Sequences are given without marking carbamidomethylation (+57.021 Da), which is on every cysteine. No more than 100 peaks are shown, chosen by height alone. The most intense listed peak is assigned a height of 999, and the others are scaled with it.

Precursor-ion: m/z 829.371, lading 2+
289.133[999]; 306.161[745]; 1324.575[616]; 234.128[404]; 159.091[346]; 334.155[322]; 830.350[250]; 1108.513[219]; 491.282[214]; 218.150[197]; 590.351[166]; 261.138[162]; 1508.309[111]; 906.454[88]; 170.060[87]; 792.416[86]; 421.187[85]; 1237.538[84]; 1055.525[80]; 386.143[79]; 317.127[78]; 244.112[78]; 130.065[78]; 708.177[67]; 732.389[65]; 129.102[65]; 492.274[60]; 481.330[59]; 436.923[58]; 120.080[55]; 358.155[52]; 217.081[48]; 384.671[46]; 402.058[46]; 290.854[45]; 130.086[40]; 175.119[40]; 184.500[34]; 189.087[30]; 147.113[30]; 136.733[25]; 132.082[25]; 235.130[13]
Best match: WFSESDNSDVSSVAK
Estimated probability: 99%
Mods: none
Theoretical neutral mass: 1656.7267 Da
Matched intensity: 52%
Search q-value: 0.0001
Order not shown by the fragments: W1-F2, S5-D6, S8-D9, S11-V13
Labelled peaks: 120.080 imm. F, 129.102 y1-H2O, 130.086 y1-NH3, 147.113 y1, 159.091 imm. W, 189.087 int SE-CO, 217.081 int SE, 218.150 y2, 306.161 a2, 334.155 b2, 421.187 b3, 491.282 y5, 590.351 y6, 792.416 y8, 906.454 y9, 1108.513 y11, 1324.575 y13

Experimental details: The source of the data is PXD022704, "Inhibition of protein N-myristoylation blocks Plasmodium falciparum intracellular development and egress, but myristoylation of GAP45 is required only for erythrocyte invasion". Organism(s): Plasmodium falciparum 3D7. Conditions of this sample: strain: 3D7; material: schizont-stage parasites (saponin-lysed infected erythrocytes); treatment: vehicle (DMSO); time: 11 hours labelling, 34 to 45 hours post-invasion; medium: RPMI 1640 with Albumax II; extract: YnMyr-labelled proteins, neutravidin enriched. The peptides come from proteins digested with trypsin. MS/MS acquired on Q Exactive.